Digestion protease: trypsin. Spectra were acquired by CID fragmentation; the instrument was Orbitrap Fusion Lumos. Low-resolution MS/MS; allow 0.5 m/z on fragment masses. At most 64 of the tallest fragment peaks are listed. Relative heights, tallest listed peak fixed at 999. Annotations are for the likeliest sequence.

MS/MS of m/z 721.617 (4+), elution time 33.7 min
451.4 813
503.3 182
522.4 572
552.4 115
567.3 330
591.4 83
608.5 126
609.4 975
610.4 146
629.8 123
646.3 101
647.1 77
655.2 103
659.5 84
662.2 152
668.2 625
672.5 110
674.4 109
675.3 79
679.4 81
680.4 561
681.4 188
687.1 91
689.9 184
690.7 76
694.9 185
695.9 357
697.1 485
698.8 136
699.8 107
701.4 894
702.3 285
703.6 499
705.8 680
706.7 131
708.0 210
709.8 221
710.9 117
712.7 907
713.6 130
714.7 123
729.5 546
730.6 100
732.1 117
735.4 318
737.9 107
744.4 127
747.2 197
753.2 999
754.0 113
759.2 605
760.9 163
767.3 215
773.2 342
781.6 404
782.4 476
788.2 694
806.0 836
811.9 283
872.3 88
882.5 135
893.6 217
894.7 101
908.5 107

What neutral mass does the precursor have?
2882.439 Da, where the mass equals 4 times (m/z − 1.00728).

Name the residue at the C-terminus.
Lysine, K.

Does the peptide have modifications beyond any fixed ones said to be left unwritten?
Modified: yes (a TMTpro tag on the N-terminus, oxidation on M1 and a TMTpro tag on K23).

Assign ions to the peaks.
m/z 451.4: y1 +K[TMTpro]
m/z 522.4: y2 +A
m/z 609.4: y3 +S
m/z 680.4: y4 +A
m/z 781.6: y5 +T
m/z 882.5: y6 +T
m/z 567.3: b2 +[TMTpro]-M[Oxidation]D
m/z 735.4: b4 +PA
m/z 703.6: b11^2
m/z 753.2: b12^2 +V
m/z 893.6: b15^2 +SGH
m/z 591.4: y3-18
m/z 646.3: b3-18
m/z 610.4: y3+i
m/z 681.4: y4+i

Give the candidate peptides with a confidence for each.
[TMTpro]-M[Oxidation]DPASSGEGRPVSGHTDTTASAK[TMTpro], probability 0.99

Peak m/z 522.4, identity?
At m/z 522.4: y2, corresponding to the last 2 residues (AK), charge 1+.

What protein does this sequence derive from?
G protein-regulated inducer of neurite outgrowth 1 (GPRIN1, Q7Z2K8), residues 377 to 399.

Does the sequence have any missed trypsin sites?
No.

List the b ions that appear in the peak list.
b2, b4, b11, b12 and b15.